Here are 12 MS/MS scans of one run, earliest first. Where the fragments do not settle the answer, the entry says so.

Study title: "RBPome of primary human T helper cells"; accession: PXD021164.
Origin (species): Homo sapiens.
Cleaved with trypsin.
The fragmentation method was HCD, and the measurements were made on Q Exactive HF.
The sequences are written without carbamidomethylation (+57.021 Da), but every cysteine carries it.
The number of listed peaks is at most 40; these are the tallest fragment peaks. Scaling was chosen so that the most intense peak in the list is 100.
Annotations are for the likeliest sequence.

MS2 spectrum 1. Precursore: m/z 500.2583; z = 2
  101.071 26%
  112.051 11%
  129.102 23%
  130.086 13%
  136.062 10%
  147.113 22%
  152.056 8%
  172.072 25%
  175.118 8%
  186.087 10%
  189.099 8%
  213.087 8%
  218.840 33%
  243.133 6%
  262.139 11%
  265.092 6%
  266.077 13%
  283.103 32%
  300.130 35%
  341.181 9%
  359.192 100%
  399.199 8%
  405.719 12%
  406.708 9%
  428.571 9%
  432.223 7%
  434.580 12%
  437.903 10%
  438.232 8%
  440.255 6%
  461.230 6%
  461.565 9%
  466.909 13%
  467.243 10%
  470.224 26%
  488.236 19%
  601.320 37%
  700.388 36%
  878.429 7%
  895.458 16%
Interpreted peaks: 147.113 = y1, 262.139 = y2, 359.192 = y3, 488.236 = y4, 601.320 = y5, 700.388 = y6, 172.072 = b2, 300.130 = b3, 399.199 = b4, 129.102 = y1-H2O, 130.086 = y1-NH3, 341.181 = y3-H2O, 470.224 = y4-H2O, 405.719 = y7-H2O(2+), 283.103 = b3-NH3, 186.087 = internal GQ, 213.087 = internal PD, 243.133 = internal IE, 101.071 = imm(Q)
Interpretation: NGQVIEPDK
Posterior probability: 99%
Error: -1.2 ppm; Bond coverage: 7 of 8

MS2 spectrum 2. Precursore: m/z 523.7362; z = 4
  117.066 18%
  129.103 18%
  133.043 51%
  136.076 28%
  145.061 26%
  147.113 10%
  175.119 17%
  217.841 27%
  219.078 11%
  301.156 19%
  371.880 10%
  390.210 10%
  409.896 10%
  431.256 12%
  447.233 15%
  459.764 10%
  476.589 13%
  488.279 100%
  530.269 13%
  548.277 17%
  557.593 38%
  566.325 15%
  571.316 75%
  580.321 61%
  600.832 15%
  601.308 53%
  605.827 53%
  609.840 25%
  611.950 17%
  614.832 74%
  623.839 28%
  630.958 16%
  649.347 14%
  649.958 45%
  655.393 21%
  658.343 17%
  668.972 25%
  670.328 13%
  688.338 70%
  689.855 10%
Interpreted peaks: no assignments
Interpretation: no peptide assigned

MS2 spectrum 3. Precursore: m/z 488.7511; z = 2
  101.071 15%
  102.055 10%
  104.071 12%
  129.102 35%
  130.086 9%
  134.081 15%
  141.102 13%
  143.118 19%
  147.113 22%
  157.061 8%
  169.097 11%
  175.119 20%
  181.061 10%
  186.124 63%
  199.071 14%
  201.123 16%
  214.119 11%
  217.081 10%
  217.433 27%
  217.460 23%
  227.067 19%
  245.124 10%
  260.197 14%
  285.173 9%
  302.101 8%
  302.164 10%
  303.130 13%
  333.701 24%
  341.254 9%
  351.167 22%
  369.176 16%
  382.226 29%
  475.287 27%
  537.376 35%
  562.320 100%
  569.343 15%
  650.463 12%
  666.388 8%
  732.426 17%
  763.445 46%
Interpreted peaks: 147.113 = y1, 260.197 = y2, 475.287 = y4, 562.320 = y5, 732.426 = y7, 302.101 = b3, 129.102 = y1-H2O, 130.086 = y1-NH3, 227.067 = b2-H2O, 102.055 = a1, 217.081 = a2, 303.130 = internal SSQ, 101.071 = imm(Q)
Interpretation: EDGLSSQLK
Posterior probability: 99%
Error: +0.4 ppm; Bond coverage: 6 of 8

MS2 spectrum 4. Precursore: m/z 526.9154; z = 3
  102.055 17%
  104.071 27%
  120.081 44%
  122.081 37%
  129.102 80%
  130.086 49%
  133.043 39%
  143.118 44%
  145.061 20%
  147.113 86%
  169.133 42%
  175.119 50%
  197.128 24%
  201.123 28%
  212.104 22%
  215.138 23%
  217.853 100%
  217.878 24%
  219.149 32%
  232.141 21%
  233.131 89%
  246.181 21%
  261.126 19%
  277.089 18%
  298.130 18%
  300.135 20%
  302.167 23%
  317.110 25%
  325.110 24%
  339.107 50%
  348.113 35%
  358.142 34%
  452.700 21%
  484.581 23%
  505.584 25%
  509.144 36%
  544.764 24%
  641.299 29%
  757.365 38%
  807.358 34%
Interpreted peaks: 147.113 = y1, 246.181 = y2, 757.365 = y6, 452.700 = y7(2+), 544.764 = y9(2+), 261.126 = b2, 129.102 = y1-H2O, 130.086 = y1-NH3, 197.128 = b2-CH4SO, 233.131 = a2, 505.584 = p-CH4SO(3+), 102.055 = imm(E), 133.043 = imm(C(cam))
Interpretation: M[+15.9949]LTEAIM[+15.9949]HDCVVK
Posterior probability: 90%
Error: -0.5 ppm; Bond coverage: 6 of 12

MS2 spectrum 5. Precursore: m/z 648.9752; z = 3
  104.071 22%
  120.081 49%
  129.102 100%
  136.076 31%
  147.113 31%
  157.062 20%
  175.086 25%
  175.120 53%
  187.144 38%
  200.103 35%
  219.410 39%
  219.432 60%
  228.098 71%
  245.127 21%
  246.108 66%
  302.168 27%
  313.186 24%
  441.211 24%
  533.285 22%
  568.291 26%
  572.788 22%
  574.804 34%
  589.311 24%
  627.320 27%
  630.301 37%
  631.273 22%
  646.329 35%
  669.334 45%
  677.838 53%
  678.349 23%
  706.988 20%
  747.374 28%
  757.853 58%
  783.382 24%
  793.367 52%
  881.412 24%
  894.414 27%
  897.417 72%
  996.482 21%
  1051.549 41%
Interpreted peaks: no assignments
Interpretation: no peptide assigned

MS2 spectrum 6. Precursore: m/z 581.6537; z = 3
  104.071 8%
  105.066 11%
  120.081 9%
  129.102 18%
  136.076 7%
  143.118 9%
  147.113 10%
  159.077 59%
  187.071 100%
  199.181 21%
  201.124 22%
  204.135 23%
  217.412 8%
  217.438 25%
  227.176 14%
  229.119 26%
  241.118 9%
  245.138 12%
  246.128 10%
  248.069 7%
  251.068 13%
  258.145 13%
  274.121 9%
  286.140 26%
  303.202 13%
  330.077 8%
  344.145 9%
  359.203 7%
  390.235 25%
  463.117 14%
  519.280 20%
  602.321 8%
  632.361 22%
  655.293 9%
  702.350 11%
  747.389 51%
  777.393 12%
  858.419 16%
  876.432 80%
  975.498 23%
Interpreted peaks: no assignments
Interpretation: no peptide assigned
Several fragments fit a peptide of similar m/z: DAVEDLESVGK [z=2] - 147.113 = y1, 187.071 = b2, 204.135 = y2, 286.140 = b3, 303.202 = y3, 390.235 = y4, 519.280 = y5, 632.361 = y6, 747.389 = y7, 876.432 = y8, 975.498 = y9

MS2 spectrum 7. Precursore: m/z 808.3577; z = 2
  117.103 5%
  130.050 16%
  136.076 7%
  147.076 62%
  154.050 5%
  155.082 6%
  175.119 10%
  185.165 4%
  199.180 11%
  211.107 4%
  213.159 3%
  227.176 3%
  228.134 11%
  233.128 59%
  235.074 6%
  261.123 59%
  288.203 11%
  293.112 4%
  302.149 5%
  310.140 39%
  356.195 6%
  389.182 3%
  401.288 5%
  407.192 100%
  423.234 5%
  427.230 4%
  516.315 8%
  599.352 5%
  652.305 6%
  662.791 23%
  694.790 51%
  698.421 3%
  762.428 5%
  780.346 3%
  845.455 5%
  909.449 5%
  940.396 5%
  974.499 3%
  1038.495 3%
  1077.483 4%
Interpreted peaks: 235.074 = b2
Interpretation: SM[+15.9949]GETESGDAFLDLK
Posterior probability: 60%
Runners-up: none of these, 40%
Likely co-fragmented peptide: IIPGFM[+15.9949]CQGGDFTR [z=2] - 175.119 = y1, 227.176 = b2, 423.234 = y3, 652.305 = y6, 940.396 = y8, 1077.483 = b10

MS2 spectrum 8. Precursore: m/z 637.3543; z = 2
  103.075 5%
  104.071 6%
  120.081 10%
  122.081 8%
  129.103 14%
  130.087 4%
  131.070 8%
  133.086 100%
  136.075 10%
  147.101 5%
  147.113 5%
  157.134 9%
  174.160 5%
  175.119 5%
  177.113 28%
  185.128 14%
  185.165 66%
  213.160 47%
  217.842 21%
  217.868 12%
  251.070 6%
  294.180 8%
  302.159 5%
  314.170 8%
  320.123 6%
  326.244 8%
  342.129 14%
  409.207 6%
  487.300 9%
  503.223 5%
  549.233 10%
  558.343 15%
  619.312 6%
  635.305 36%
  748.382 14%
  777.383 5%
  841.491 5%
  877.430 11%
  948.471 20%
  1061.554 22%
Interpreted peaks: 147.113 = y1, 294.180 = y2, 409.207 = y3, 635.305 = y5, 748.382 = y6, 877.430 = y7, 948.471 = y8, 1061.554 = y9, 213.160 = b2, 326.244 = b3, 129.103 = y1-H2O, 130.087 = y1-NH3, 185.165 = a2, 157.134 = internal LA-CO, 185.128 = internal LA, 314.170 = internal LAE, 342.129 = internal PED, 120.081 = imm(F)
Interpretation: VILAELPEDFK
Posterior probability: 99%
Error: -2.0 ppm; Bond coverage: 8 of 10

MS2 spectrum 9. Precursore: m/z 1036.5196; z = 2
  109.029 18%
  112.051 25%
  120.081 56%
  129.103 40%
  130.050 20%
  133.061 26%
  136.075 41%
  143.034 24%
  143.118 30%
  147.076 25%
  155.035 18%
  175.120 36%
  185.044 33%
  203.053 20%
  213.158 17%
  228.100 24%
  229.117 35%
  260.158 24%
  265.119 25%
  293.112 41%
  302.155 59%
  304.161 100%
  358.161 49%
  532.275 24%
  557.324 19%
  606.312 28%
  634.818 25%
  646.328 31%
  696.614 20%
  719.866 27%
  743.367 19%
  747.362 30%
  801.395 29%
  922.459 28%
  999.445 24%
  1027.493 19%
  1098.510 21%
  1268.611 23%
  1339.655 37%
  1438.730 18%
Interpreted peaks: no assignments
Interpretation: not identified

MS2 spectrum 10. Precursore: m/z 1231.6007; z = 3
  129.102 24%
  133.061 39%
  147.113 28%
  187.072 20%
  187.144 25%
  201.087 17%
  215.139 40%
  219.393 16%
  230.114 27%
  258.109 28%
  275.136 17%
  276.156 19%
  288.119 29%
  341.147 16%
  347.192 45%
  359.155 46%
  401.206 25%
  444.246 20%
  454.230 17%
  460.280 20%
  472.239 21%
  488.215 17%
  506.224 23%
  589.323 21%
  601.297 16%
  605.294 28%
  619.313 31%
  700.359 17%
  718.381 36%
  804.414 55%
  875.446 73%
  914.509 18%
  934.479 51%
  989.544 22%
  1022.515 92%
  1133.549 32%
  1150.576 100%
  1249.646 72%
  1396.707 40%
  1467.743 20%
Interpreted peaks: no assignments
Interpretation: unassigned

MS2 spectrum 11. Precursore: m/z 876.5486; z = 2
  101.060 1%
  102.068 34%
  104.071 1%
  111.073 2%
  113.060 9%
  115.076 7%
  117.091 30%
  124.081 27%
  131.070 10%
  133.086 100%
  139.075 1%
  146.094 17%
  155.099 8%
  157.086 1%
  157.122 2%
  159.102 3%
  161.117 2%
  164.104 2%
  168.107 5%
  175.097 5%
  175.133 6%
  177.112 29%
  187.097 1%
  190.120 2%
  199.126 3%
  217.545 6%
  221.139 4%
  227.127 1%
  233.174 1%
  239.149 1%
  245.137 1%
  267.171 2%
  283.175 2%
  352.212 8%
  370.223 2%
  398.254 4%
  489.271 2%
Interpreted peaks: no assignments
Interpretation: none found

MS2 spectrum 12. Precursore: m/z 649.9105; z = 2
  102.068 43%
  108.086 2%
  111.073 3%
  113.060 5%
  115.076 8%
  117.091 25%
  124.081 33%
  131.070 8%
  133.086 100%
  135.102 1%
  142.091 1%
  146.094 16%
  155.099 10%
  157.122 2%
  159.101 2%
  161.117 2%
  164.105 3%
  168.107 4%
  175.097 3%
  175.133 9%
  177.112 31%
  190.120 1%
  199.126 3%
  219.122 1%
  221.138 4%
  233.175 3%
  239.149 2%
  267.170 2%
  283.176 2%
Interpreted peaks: no assignments
Interpretation: not identified